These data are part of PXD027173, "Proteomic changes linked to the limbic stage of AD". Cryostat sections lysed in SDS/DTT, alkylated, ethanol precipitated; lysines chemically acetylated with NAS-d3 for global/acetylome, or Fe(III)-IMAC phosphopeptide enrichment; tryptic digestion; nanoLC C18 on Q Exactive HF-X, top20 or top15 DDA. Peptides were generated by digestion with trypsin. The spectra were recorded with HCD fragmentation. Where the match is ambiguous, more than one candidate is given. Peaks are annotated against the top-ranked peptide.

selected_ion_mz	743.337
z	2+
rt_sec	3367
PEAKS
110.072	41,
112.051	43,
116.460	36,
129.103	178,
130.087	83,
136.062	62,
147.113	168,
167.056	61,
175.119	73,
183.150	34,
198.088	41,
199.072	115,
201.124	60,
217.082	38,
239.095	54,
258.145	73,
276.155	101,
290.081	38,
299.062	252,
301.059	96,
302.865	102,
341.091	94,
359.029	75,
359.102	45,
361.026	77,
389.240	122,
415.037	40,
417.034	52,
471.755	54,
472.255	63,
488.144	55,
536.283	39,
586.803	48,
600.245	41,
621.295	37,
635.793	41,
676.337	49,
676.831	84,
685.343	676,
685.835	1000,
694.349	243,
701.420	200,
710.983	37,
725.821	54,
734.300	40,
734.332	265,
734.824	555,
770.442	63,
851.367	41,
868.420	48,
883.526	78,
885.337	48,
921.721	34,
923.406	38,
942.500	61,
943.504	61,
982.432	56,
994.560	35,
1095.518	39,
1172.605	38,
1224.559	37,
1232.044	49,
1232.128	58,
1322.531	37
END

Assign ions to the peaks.
129.103 is y1-H2O; 130.087 is y1-NH3; 147.113 is y1; 198.088 is b2-H2O; 199.072 is b2-NH3; 258.145 is y2-H2O; 276.155 is y2; 359.102 is b3-NH3; 389.240 is y3; 488.144 is b4-NH3; 586.803 is y10-H3PO4²⁺; 600.245 is b5-H2O; 621.295 is b11-H3PO4²⁺; 635.793 is y10²⁺; 694.349 is prec-H3PO4²⁺; 701.420 is y6; 734.332 is prec-H2O²⁺; 734.824 is prec-NH3²⁺; 770.442 is y7-H3PO4; 868.420 is y7; 883.526 is y8-H3PO4; 1172.605 is y10-H3PO4; 1322.531 is b11-NH3

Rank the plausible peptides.
QSC[Carbamidomethyl]ELS[Phospho]PSKLEK
Est. probability: 99%
Close rivals: nothing close

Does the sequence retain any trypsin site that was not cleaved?
1 altogether: after K9.

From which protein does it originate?
Ras GTPase-activating protein 1 (RASA1, P20936), residues 826 to 837.